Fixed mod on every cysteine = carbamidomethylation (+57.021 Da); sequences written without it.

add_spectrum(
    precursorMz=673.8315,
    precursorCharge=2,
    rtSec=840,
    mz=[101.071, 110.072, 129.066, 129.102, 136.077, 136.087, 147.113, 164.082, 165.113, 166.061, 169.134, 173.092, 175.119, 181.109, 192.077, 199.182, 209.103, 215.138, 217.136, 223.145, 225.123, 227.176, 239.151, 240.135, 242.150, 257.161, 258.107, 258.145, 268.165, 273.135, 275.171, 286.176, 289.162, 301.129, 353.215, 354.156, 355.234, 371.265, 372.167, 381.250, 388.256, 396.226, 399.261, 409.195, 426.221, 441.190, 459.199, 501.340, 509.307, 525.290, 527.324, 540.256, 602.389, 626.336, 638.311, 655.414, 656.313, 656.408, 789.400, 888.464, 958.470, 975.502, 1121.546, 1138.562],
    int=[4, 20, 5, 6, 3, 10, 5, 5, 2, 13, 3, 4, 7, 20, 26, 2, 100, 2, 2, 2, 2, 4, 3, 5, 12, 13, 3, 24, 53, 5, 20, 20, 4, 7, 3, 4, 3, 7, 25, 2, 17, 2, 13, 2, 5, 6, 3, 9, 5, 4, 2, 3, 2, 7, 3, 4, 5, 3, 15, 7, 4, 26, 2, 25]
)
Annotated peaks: 175.119 y1 +R; 289.162 y2 +N; 426.221 y3 +H; 525.290 y4 +V; 626.336 y5 +T; 789.400 y6 +Y; 888.464 y7 +V; 975.502 y8 +S; 1138.562 y9 +Y; 638.311 y10++ +H; 209.103 b2 +AH; 372.167 b3 +Y; 459.199 b4 +S; 409.195 y3-NH3; 958.470 y8-NH3; 1121.546 y9-NH3; 354.156 b3-H2O; 441.190 b4-H2O; 540.256 b5-H2O; 181.109 a2; 273.135 internal HY-CO; 301.129 internal HY; 110.072 imm(H); 136.077 imm(Y)
Proposed peptides:
1. AHYSVYTVHNR [firm]
Modifications: none
Elemental formula: C60H87N19O17
Precursor mass error: -3.2 ppm
Intensity explained: 48%
Protein: Proteoglycan 4 isoform X1 (LOC106584136, A0A1S3PA95)
Location: 653-663
Species: Salmo salar
Order not shown by the fragments: none

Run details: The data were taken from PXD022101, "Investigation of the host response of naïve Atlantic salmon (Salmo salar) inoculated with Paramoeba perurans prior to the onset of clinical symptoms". Sampled organism(s): Salmo salar. Sample conditions: material: blood serum. The digest was prepared with trypsin. The mass spectrometer used was Q Exactive, with HCD as the fragmentation method.